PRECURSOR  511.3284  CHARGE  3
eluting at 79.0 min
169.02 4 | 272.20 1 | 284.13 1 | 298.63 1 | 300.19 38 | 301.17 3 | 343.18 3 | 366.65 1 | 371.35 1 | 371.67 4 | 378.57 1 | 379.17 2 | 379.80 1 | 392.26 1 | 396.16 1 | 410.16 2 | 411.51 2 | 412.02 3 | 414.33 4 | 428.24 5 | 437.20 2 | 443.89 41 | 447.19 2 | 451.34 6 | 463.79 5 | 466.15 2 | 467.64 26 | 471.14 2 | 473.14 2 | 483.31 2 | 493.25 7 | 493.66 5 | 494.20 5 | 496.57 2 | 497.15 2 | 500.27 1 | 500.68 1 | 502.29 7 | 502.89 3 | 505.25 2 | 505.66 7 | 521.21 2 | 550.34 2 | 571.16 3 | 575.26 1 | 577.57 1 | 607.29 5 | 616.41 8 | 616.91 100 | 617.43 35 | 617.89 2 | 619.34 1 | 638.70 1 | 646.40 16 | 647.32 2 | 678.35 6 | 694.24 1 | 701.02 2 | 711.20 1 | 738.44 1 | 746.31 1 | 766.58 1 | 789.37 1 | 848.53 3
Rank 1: [TMTpro]-VELPGK[TMTpro]PAL, confident
Molecular formula: C59[13C]14H124N12[15N]4O18
Precursor mass error: +0.2 ppm
Backbone bonds with an ion: 2 of 8
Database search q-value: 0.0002
Order not shown by the fragments: V1-L3, P4-K6, P7-L9
Labelled peaks:
169.02 4 "n/a" | 272.20 1 "n/a" | 284.13 1 "n/a" | 298.63 1 "n/a" | 300.19 38 "y3" | 301.17 3 "n/a" | 343.18 3 "n/a" | 366.65 1 "n/a" | 371.35 1 "n/a" | 371.67 4 "n/a" | 378.57 1 "n/a" | 379.17 2 "n/a" | 379.80 1 "n/a" | 392.26 1 "n/a" | 396.16 1 "n/a" | 410.16 2 "n/a" | 411.51 2 "n/a" | 412.02 3 "n/a" | 414.33 4 "n/a" | 428.24 5 "n/a" | 437.20 2 "n/a" | 443.89 41 "y6(2+)" | 447.19 2 "n/a" | 451.34 6 "n/a" | 463.79 5 "n/a" | 466.15 2 "n/a" | 467.64 26 "n/a" | 471.14 2 "n/a" | 473.14 2 "n/a" | 483.31 2 "n/a" | 493.25 7 "n/a" | 493.66 5 "n/a" | 494.20 5 "n/a" | 496.57 2 "n/a" | 497.15 2 "n/a" | 500.27 1 "n/a" | 500.68 1 "n/a" | 502.29 7 "n/a" | 502.89 3 "n/a" | 505.25 2 "n/a" | 505.66 7 "n/a" | 521.21 2 "n/a" | 550.34 2 "n/a" | 571.16 3 "n/a" | 575.26 1 "n/a" | 577.57 1 "n/a" | 607.29 5 "n/a" | 616.41 8 "n/a" | 616.91 100 "b6(2+)" | 617.43 35 "n/a" | 617.89 2 "n/a" | 619.34 1 "n/a" | 638.70 1 "n/a" | 646.40 16 "b3" | 647.32 2 "b3+i" | 678.35 6 "n/a" | 694.24 1 "n/a" | 701.02 2 "n/a" | 711.20 1 "n/a" | 738.44 1 "n/a" | 746.31 1 "n/a" | 766.58 1 "n/a" | 789.37 1 "n/a" | 848.53 3 "n/a"

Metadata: The sample comes from Streptomyces formicae. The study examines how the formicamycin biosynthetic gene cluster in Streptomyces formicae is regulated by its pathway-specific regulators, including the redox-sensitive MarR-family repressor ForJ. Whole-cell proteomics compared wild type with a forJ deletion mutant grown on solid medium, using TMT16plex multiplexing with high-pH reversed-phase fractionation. Experimental condition: material: whole-cell biomass; medium: SFM agar; time: 5 days growth. Digestion of the proteins employed trypsin. Instrument: Orbitrap Eclipse (fragmentation by CID). The fragment scans are low resolution (about ±0.5 m/z).